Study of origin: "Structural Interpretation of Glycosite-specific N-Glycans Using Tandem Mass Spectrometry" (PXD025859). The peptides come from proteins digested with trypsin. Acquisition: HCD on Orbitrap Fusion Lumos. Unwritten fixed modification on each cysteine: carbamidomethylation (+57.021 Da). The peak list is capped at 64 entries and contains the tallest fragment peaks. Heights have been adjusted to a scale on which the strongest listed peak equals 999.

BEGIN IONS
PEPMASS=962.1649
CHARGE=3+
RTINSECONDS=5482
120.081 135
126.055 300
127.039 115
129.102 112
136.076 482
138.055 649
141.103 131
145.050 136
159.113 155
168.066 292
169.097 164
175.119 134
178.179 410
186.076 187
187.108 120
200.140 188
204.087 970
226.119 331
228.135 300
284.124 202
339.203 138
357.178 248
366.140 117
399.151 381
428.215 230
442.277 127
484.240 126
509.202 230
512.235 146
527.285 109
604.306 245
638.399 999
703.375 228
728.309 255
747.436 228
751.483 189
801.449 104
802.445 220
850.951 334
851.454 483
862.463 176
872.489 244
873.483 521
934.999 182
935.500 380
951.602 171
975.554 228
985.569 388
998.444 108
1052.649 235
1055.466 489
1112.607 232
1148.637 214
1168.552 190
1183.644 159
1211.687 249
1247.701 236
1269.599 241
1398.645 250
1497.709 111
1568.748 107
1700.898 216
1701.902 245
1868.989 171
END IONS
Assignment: LQDAFSAIGQN(+0.98)ADLDLPQIAVVGGQSAGK
ID confidence: 50%
Other candidates: LQDAFSAIGQ(+0.98)NADLDLPQIAVVGGQSAGK (25%); LQDAFSAIGQNADLDLPQIAVVGGQSAGK selected as M+1 (10%)
Neutral mass: 2883.473 Da
Fragment annotation under the best match: 120.081 -> imm. F, 129.102 -> y(1)-H2O, 187.108 -> y(2)-NH3, 357.178 -> b(3), 428.215 -> b(4), 604.306 -> y(7), 703.375 -> y(8), 802.445 -> y(9), 873.483 -> y(10), 1211.687 -> y(13)